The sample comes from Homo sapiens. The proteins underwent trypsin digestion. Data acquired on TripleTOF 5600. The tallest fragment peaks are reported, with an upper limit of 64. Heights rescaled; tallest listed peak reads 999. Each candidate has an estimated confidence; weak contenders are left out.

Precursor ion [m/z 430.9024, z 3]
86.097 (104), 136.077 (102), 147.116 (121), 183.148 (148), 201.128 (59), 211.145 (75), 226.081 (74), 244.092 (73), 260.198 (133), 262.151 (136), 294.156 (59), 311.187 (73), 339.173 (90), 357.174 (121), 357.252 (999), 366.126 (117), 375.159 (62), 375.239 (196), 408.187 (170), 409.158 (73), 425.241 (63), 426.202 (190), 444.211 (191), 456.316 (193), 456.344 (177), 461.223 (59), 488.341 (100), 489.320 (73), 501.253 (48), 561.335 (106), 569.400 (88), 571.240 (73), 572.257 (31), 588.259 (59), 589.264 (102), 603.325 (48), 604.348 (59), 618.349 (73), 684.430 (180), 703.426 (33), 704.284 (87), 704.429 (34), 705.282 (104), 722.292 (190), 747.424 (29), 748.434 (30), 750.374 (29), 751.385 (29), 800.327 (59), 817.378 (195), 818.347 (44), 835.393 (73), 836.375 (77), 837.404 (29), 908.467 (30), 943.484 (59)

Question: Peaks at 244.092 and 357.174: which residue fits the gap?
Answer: Here the gap is 113.082, a match for leucine or isoleucine (L/I) with its residue mass of 113.084.

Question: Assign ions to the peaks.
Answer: 147.116 [y1 +K] | 260.198 [y2 +L] | 357.252 [y3 +P] | 456.316 [y4 +V] | 569.400 [y5 +L] | 684.430 [y6 +D] | 244.092 [b2 +EN] | 357.174 [b3 +L] | 444.211 [b4 +S] | 722.292 [b6 +YD] | 835.393 [b7 +L] | 226.081 [b2-H2O] | 426.202 [b4-H2O] | 589.264 [b5-H2O] | 704.284 [b6-H2O] | 705.282 [b6-NH3] | 817.378 [b7-H2O] | 818.347 [b7-NH3] | 183.148 [int(PL-CO)] | 211.145 [int(PL)] | 425.241 [int(DLVP)] | 86.097 [imm. L/I] | 136.077 [imm. Y]

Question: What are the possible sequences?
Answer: ENLSYDLVPLK
Match probability: 99%
Alternatives: none